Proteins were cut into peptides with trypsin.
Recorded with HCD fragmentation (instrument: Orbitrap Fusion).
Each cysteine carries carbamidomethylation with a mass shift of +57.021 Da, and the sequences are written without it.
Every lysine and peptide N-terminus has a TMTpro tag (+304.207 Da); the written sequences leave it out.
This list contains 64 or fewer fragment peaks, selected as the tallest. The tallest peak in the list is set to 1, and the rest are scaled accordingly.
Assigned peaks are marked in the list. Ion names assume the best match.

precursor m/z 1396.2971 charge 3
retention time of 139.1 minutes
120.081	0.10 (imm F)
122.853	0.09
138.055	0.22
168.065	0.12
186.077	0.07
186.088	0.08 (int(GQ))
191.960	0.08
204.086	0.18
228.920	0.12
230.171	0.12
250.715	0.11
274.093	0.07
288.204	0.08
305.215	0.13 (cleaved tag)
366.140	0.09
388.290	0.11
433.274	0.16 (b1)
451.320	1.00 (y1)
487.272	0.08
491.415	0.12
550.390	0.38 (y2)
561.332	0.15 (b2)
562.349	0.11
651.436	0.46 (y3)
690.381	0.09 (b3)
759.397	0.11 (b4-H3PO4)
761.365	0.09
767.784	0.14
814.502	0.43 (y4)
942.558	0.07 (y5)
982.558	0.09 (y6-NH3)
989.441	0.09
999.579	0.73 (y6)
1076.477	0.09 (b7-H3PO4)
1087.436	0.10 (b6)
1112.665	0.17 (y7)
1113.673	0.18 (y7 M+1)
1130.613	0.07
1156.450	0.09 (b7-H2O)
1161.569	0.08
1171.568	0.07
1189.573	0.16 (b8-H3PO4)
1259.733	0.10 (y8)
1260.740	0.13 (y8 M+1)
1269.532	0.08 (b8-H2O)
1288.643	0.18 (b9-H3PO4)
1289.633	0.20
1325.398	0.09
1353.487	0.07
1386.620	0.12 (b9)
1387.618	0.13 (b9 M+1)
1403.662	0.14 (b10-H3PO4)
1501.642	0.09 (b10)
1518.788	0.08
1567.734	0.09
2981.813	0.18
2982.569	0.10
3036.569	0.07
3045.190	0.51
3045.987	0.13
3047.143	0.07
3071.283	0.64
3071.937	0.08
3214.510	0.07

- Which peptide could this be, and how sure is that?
  QQES[+79.9663]DDSLVDYGEGGEGQFNEDGSFIGQYTVK
How sure: very high

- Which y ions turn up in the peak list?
  y1, y2, y3, y4, y5, y6, y7 and y8.

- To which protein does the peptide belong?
  Neurofascin (Nfasc, Q810U3), residues 1184 to 1215.

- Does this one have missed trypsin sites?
  No.